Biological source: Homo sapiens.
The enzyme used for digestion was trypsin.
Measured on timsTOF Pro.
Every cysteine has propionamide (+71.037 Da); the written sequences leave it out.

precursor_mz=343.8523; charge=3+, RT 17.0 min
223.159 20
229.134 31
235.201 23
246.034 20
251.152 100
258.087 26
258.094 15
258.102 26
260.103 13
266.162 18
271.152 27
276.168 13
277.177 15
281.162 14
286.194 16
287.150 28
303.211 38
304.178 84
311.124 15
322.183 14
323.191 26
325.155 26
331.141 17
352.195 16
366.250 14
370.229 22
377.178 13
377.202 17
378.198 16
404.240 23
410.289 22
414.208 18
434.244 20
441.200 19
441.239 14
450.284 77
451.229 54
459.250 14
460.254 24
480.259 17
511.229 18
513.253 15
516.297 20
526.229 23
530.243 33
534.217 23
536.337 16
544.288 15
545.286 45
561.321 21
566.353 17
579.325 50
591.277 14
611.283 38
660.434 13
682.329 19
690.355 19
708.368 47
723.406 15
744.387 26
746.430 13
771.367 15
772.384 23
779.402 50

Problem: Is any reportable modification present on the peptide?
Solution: Negative.

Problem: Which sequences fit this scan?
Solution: HLAEEFKR (very high, 98%)

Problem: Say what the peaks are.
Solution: a_2 = 223.159 | b_2 = 251.152 | y_4-H2O(2+) = 281.162 | y_2 = 303.211 | b_3-H2O = 304.178 | b_3 = 322.183 | y_3 = 450.284 | b_4 = 451.229 | y_4-H2O = 561.321 | y_4 = 579.325 | y_5-H2O = 690.355 | y_5 = 708.368 | y_6 = 779.402

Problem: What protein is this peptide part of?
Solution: Heat shock-related 70 kDa protein 2 (HSPA2, P54652), residues 243 to 250.

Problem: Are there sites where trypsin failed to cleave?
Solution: 1 in total, after K7.